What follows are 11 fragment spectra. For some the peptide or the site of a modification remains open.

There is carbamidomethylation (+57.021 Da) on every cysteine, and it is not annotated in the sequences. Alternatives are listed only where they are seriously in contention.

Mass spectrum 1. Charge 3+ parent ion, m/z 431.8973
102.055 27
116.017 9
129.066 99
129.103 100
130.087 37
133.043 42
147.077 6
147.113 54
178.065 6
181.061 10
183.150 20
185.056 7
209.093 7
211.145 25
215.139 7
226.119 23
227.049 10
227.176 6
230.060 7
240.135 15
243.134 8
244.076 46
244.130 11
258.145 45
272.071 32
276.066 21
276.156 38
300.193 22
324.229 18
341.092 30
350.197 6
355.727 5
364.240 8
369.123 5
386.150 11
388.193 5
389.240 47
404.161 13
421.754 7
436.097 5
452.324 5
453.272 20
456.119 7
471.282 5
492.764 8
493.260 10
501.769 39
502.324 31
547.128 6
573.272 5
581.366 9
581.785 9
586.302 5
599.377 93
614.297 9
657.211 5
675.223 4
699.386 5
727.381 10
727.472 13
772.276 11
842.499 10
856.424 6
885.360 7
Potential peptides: no confident match
Neutral mass: 1292.670 Da

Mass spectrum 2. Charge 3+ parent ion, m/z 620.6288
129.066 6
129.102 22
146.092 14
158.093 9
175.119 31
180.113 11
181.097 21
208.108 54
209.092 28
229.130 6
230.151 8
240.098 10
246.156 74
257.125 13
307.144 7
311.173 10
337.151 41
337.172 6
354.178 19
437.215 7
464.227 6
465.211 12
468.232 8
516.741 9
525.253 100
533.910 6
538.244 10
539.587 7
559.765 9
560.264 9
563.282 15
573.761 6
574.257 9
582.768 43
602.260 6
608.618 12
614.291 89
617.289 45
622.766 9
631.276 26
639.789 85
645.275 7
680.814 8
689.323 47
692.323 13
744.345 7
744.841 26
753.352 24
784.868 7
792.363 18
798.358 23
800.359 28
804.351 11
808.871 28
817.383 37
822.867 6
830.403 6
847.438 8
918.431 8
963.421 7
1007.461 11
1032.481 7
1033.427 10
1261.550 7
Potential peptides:
1. QPQQVNN(+0.98)NSRETSEAR via the M+1 peak - fairly high
Share of listed intensity explained: 74%
Cleavages seen: 11 of 15
Neutral mass: 1858.865 Da (M+1 peak)
Marked peaks: 158.093 [y1-NH3] | 175.119 [y1] | 208.108 [b2-H2O] | 209.092 [b2-NH3] | 229.130 [y2-NH3] | 246.156 [y2] | 257.125 [QQ internal] | 337.151 [b3-NH3] | 354.178 [b3] | 464.227 [b4-H2O] | 465.211 [b4-NH3] | 468.232 [y8(2+)] | 516.741 [y9-NH3(2+)] | 525.253 [y9(2+)] | 563.282 [y5] | 573.761 [y10-H2O(2+)] | 574.257 [y10-NH3(2+)] | 582.768 [y10(2+)] | 614.291 [parent-H2O(3+)] | 631.276 [y11-NH3(2+)] | 639.789 [y11(2+)] | 680.814 [y12-NH3(2+)] | 689.323 [y12(2+)] | 692.323 [y6] | 744.345 [y13-H2O(2+)] | 744.841 [y13-NH3(2+)] | 753.352 [y13(2+)] | 792.363 [b7-H2O] | 798.358 [b14-H2O(2+)] | 808.871 [y14-NH3(2+)] | 817.383 [y14(2+)] | 918.431 [y8-NH3] | 1032.481 [y9-NH3] | 1261.550 [y11-NH3]

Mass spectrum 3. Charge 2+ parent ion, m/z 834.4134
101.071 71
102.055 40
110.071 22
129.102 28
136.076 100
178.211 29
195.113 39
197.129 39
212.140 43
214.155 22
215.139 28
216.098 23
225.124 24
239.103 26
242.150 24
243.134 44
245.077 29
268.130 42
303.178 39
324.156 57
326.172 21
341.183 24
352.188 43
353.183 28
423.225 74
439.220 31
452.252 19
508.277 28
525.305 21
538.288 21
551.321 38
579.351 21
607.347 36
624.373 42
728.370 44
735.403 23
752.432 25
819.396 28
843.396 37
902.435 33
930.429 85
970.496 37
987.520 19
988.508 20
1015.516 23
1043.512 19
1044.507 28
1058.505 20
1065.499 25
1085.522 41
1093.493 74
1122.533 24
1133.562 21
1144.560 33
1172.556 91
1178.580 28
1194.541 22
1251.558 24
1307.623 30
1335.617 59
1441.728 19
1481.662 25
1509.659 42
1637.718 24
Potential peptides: no peptide assigned
Neutral mass: 1666.812 Da

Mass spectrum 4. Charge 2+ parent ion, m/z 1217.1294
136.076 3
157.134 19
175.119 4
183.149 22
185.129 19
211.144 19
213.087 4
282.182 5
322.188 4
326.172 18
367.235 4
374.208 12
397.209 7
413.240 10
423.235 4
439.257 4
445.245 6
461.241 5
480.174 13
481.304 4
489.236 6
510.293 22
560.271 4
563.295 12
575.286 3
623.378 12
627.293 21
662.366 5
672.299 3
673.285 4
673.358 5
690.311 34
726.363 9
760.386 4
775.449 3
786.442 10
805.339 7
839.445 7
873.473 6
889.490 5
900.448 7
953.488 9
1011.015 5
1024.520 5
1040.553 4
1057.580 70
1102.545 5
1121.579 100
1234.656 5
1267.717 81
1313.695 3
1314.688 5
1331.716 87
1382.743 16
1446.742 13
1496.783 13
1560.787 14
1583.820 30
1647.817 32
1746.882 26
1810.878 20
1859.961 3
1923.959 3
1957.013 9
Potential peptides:
1. AIIDPIYSNDPIPANLVGM(+15.99)TFR - high
Share of listed intensity explained: 94%
Cleavages seen: 18 of 21
Neutral mass: 2432.244 Da
Marked peaks: 136.076 [Imm-Y] | 157.134 [a2] | 175.119 [y1] | 183.149 [PI-CO internal] | 185.129 [b2] | 211.144 [PI internal] | 213.087 [DP internal] | 282.182 [IPA internal] | 322.188 [y2] | 326.172 [IDP internal] | 374.208 [PIY internal] | 413.240 [b4] | 423.235 [y3] | 439.257 [IIDP internal] | 461.241 [PIYS internal] | 480.174 [YSND internal] | 489.236 [DPIY internal] | 510.293 [b5] | 563.295 [y5-CH4SO] | 575.286 [PIYSN internal] | 623.378 [b6] | 627.293 [y5] | 662.366 [y6-CH4SO] | 690.311 [PIYSND internal] | 726.363 [y6] | 775.449 [y7-CH4SO] | 786.442 [b7] | 839.445 [y7] | 873.473 [b8] | 889.490 [y8-CH4SO] | 953.488 [y8] | 1011.015 [y18(2+)] | 1024.520 [y9] | 1057.580 [y10-CH4SO] | 1102.545 [b10] | 1121.579 [y10] | 1234.656 [y11] | 1267.717 [y12-CH4SO] | 1313.695 [y12-H2O] | 1314.688 [y12-NH3] | 1331.716 [y12] | 1382.743 [y13-CH4SO] | 1446.742 [y13] | 1496.783 [y14-CH4SO] | 1560.787 [y14] | 1583.820 [y15-CH4SO] | 1647.817 [y15] | 1746.882 [y16-CH4SO] | 1810.878 [y16] | 1859.961 [y17-CH4SO] | 1923.959 [y17] | 1957.013 [y18-CH4SO]

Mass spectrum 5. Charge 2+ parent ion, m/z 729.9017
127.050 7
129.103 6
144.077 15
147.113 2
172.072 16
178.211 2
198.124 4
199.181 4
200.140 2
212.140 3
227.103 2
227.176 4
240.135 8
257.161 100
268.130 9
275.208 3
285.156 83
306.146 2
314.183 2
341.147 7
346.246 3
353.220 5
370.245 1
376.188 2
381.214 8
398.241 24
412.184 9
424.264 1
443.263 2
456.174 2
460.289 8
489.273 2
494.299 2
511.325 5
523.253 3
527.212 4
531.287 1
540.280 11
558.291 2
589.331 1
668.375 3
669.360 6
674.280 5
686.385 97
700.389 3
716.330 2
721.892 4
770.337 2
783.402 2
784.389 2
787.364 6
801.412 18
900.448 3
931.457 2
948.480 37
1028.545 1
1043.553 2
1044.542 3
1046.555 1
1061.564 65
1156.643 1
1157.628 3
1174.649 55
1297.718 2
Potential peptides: unassigned
Neutral mass: 1457.789 Da

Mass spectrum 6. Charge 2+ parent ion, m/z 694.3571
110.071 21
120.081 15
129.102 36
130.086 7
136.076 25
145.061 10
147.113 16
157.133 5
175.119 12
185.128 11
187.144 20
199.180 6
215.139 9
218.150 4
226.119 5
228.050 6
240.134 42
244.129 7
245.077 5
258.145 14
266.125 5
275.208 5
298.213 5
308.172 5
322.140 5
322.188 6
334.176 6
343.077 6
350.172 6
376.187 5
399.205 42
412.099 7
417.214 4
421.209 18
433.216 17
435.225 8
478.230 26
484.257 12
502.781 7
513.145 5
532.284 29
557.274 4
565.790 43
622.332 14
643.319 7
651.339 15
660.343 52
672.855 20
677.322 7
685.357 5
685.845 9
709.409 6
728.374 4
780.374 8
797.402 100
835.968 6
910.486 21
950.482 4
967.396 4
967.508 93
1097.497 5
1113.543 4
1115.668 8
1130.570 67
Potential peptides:
1. (+42.01)-TIYGIHQVNSGR via the M+1 peak - fairly high
Share of listed intensity explained: 59%
Cleavages seen: 9 of 11
Neutral mass: 1386.700 Da (M+1 peak)
Marked peaks: 110.071 [Imm-H] | 136.076 [Imm-Y] | 145.061 [SG internal] | 175.119 [y1] | 266.125 [HQ internal] | 308.172 [GIH internal] | 334.176 [IYG internal] | 399.205 [y7(2+)] | 433.216 [y4] | 484.257 [y9(2+)] | 532.284 [y5] | 557.274 [y10-NH3(2+)] | 565.790 [y10(2+)] | 622.332 [y11(2+)] | 643.319 [y6-NH3] | 660.343 [y6] | 780.374 [y7-NH3] | 797.402 [y7] | 910.486 [y8] | 950.482 [y9-NH3] | 967.508 [y9] | 1113.543 [y10-NH3] | 1130.570 [y10]

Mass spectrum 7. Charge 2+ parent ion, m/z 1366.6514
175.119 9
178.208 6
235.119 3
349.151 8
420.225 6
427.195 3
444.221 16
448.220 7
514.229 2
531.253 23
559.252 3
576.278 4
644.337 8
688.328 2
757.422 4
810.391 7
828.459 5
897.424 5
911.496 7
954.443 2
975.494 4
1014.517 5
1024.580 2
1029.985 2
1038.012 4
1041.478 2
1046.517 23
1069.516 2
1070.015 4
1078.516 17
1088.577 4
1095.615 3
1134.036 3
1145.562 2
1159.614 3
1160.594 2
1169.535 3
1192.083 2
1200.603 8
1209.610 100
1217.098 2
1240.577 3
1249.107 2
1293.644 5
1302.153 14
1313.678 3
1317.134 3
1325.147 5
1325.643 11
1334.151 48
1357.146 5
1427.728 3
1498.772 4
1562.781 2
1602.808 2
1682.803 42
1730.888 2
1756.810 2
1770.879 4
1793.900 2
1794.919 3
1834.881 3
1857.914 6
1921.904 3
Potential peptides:
1. YANVQPHSGSQANM(+15.99)AAIM(+15.99)ALISPGDR via the M+1 peak - high
Share of listed intensity explained: 56%
Cleavages seen: 20 of 25
Neutral mass: 2731.288 Da (M+1 peak)
Marked peaks: 175.119 [y1] | 349.151 [b3] | 420.225 [a4] | 427.195 [y4-NH3] | 444.221 [y4] | 448.220 [b4] | 514.229 [y5-NH3] | 531.253 [y5] | 559.252 [b5-NH3] | 576.278 [b5] | 644.337 [y6] | 757.422 [y7] | 810.391 [b7] | 828.459 [y8] | 897.424 [b8] | 911.496 [y9-CH4SO] | 954.443 [b9] | 975.494 [y9] | 1024.580 [y10-CH4SO] | 1029.985 [y20(2+)] | 1041.478 [b10] | 1046.517 [y21-CH4SO(2+)] | 1069.516 [y21-H2O(2+)] | 1070.015 [y21-H2O(2+) 13C] | 1078.516 [y21(2+)] | 1088.577 [y10] | 1095.615 [y11-CH4SO] | 1134.036 [y22-NH3(2+)] | 1159.614 [y11] | 1169.535 [b11] | 1192.083 [y23(2+)] | 1217.098 [y24-CH4SO(2+)] | 1240.577 [b12] | 1249.107 [y24(2+)] | 1313.678 [y13-CH4SO] | 1334.151 [parent-CH4SO(2+)] | 1357.146 [parent-H2O(2+)] | 1427.728 [y14-CH4SO] | 1498.772 [y15-CH4SO] | 1562.781 [y15] | 1756.810 [b17] | 1770.879 [y18-CH4SO] | 1834.881 [y18] | 1857.914 [y19-CH4SO] | 1921.904 [y19]

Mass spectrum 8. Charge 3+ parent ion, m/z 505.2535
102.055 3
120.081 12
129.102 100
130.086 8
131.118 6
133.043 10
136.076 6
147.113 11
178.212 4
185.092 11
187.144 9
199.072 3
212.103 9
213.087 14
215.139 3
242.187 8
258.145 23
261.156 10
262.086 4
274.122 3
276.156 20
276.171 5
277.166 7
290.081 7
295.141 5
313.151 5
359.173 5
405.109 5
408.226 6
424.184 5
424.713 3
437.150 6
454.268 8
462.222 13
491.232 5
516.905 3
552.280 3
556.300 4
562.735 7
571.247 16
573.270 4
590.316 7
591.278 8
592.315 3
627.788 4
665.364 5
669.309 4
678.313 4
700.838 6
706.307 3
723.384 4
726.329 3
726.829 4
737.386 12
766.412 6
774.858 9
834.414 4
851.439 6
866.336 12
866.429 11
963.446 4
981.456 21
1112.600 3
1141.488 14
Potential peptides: no reliable match
Neutral mass: 1512.739 Da

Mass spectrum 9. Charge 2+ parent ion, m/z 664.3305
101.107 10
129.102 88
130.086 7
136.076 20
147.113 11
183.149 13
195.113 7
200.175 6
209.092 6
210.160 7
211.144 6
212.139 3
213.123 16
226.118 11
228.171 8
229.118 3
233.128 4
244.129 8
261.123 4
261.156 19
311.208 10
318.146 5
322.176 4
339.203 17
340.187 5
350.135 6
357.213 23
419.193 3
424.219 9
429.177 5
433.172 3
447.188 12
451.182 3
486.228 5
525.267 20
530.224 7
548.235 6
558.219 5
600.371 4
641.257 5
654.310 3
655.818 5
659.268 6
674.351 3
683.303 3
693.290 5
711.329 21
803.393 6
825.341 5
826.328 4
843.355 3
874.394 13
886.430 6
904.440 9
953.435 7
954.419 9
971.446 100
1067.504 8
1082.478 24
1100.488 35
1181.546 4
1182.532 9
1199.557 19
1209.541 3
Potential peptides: not identified
Neutral mass: 1326.646 Da

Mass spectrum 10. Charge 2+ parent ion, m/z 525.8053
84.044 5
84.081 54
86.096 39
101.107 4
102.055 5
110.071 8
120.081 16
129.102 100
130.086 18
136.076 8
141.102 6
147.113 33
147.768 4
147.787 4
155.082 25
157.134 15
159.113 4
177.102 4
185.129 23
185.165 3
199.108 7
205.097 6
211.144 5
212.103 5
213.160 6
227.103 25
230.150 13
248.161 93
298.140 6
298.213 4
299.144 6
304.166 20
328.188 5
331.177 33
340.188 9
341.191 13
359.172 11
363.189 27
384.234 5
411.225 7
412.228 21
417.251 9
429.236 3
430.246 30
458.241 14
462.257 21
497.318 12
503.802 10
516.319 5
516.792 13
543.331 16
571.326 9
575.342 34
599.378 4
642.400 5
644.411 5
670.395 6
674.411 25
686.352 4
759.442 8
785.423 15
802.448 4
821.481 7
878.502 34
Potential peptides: unidentified
Neutral mass: 1049.596 Da

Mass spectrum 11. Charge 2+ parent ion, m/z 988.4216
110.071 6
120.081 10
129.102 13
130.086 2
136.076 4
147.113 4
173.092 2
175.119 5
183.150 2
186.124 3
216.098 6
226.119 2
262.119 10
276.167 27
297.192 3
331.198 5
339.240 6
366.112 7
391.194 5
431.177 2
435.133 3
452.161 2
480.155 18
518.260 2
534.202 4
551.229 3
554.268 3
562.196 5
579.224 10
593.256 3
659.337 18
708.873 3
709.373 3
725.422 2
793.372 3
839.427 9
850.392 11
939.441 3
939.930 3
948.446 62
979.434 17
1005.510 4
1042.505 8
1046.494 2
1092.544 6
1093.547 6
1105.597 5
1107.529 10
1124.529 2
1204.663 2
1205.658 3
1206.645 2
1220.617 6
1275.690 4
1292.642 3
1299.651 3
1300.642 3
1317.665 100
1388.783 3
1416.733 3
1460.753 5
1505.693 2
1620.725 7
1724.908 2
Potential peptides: unidentified
Neutral mass: 1974.829 Da

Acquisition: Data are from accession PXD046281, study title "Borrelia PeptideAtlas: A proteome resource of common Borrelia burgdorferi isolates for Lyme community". Sample species: Borreliella burgdorferi.